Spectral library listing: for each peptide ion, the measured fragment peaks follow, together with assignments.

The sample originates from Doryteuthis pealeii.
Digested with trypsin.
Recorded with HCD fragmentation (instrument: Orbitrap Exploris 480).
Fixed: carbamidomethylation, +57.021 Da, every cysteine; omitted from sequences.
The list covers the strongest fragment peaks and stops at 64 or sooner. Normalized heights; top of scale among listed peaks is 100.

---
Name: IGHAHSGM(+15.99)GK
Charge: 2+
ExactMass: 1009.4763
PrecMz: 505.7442
mz_array: [110.071,129.102,130.086,138.066,147.113,167.056,167.093,181.109,186.124,195.077,195.088,204.134,209.103,213.087,226.903,226.919,244.130,258.145,262.141,266.125,276.156,290.162,299.062,301.060,308.172,328.152,332.122,333.125,344.193,351.170,351.215,376.148,377.152,379.210,379.690,388.694,399.686,400.984,403.693,408.193,411.688,417.204,418.996,420.693,431.225,431.685,440.196,442.230,449.203,464.743,473.747,488.234,488.273,495.224,550.274,568.285,614.272,632.283,639.322,703.318,800.380,815.386,833.402,897.403]
intensity_array: [100,44,20,5,44,7,8,12,9,7,22,29,34,13,18,23,9,11,6,12,8,6,6,7,53,8,5,6,7,5,8,12,29,11,7,36,15,7,6,9,10,38,5,42,27,10,7,18,30,9,24,9,6,20,6,38,8,37,41,30,6,6,9,6]
ann: ["immonium H","y1-H2O","y1-NH3",null,"y1",null,"int GH-CO","int HA-CO","y2-H2O",null,"int GH","y2","int HA",null,null,null,null,null,null,"int GHA",null,"b3-H2O",null,null,"b3",null,null,null,"y4-CH4SO","y3","a4",null,null,"b4",null,"y8-CH4SO^2",null,null,null,"y4","y8-H2O^2","y9-CH4SO^2",null,"y8^2","y5-CH4SO",null,"y9-H2O^2",null,"y9^2",null,"precursor-CH4SO^2",null,null,"y5",null,"y6-CH4SO","y6-H2O","y6","y7-CH4SO","y7","b9-CH4SO",null,"y9-CH4SO","y9"]
Certainty: 0.99